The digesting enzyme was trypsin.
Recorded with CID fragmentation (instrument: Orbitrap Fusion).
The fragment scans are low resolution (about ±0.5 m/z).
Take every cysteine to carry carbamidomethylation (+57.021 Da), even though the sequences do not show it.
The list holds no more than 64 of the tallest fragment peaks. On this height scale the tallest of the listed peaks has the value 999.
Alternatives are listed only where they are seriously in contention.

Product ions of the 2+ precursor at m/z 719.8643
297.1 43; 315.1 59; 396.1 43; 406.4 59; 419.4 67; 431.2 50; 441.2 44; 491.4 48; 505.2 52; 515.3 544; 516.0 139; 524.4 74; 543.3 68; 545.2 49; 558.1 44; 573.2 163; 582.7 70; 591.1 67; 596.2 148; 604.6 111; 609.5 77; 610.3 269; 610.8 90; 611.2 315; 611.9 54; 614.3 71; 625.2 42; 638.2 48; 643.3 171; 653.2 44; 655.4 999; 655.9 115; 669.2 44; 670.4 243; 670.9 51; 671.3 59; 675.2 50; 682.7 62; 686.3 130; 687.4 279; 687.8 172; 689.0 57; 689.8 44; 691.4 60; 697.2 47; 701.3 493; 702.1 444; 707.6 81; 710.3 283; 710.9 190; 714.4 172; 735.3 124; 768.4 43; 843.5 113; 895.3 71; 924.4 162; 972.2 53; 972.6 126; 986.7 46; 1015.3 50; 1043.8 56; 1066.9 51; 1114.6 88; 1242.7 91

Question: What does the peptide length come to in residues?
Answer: 14 residues long.

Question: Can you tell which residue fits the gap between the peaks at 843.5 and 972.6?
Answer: The interval measures 129.1 and matches glutamate (E), residue mass 129.0.

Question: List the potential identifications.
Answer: VPQAAEEAQPAATR
Conf.: 99%

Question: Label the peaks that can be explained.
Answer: 297.1 is a3 | 396.1 is b4 | 515.3 is y5 | 596.2 is b6 | 643.3 is y6 | 670.4 is y13^2 | 710.9 is precursor-H2O^2 | 714.4 is y7 | 768.4 is a8 | 843.5 is y8 | 924.4 is b9 | 972.6 is y9 | 1114.6 is y11 | 1242.7 is y12

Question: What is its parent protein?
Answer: Rieske domain-containing protein (AB1Y20_001706, A0AB34K9F2), residues 121 to 134.

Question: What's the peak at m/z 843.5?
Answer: m/z: 843.5 | Ion: y8 | Description: the last 8 residues (EAQPAATR), charge 1+

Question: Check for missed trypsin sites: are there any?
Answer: No site was missed.

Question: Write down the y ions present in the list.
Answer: y5, y6, y7, y8, y9, y11, y12 and y13.